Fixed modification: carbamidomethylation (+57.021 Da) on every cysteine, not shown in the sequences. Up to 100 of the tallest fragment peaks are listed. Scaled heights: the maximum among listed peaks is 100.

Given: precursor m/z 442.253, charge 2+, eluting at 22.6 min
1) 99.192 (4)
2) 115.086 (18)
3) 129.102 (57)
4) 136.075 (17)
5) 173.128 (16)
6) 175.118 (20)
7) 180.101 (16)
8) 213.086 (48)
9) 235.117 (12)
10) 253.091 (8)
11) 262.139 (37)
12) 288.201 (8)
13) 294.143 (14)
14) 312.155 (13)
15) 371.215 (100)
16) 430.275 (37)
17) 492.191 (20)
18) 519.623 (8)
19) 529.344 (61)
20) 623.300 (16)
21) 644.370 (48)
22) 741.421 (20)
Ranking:
1. AAPDVAAIR, probability 0.99
PTMs: none | Chemical formula: C38H66N12O12 | Matched intensity: 62% | Bonds covered: 6 of 8 | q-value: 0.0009 | Species: Mycolicibacterium smegmatis
Fragment assignments: a(2) (115.086); y(1) (175.118); int(PD) (213.086); y(2) (288.201); int(PDV) (312.155); y(7)++ (371.215); y(4) (430.275); y(5) (529.344); y(6) (644.370); y(7) (741.421)

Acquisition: Species of origin: Mycolicibacterium smegmatis. Anti-FLAG M2 resin immunoprecipitation from lysates, elution with 3x FLAG peptide, tryptic digestion; nanoLC on Acclaim PepMap100 50 cm column coupled to Orbitrap Fusion Lumos, label-free. The protease here was trypsin. Tandem mass spectra were obtained on Orbitrap Fusion Lumos by means of HCD fragmentation.